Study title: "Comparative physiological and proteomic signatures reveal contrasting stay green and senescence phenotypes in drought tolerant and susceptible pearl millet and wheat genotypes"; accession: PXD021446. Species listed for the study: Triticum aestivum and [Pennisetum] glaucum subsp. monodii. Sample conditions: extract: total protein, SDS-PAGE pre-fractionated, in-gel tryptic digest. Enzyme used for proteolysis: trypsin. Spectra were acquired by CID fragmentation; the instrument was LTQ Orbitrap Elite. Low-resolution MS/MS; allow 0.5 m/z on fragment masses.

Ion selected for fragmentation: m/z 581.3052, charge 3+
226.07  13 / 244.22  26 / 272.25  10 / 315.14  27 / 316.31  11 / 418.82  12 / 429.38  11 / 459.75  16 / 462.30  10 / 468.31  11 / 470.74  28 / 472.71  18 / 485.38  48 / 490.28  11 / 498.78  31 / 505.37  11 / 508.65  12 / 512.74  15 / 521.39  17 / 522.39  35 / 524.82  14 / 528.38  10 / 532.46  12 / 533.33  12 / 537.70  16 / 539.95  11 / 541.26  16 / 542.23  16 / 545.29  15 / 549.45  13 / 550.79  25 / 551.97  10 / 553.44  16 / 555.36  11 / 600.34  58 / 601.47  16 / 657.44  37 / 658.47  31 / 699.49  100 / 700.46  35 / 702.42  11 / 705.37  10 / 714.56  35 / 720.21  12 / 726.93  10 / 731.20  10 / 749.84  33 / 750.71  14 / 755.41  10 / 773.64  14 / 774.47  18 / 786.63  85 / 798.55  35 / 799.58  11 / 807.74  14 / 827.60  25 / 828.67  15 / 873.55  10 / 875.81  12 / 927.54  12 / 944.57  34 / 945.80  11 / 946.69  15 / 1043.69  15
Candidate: GITDEDAAK(+43.01)VVDGLAPK (prob. 90%)
Mass error: +2.5 ppm; Intensity explained: 48%; Backbone bonds with an ion: 9 of 16; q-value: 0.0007; Residues the ladder does not order: G1-I2, D4-A7, A8-K9, G13-L14, P16-K17
What each peak is:
699.49  y7+
786.63  y15++
600.34  y6+
485.38  y5+
798.55  y8+ or b16++
522.39  b10++
700.46  y7+ isotope
714.56  b14++
944.57  b9+
749.84  b15++
315.14  y3+
244.22  y2+
472.71  b9++
601.47  y6+ isotope
468.31  y5-NH3+
702.42  b7+
755.41  b8-H2O+
272.25  b3+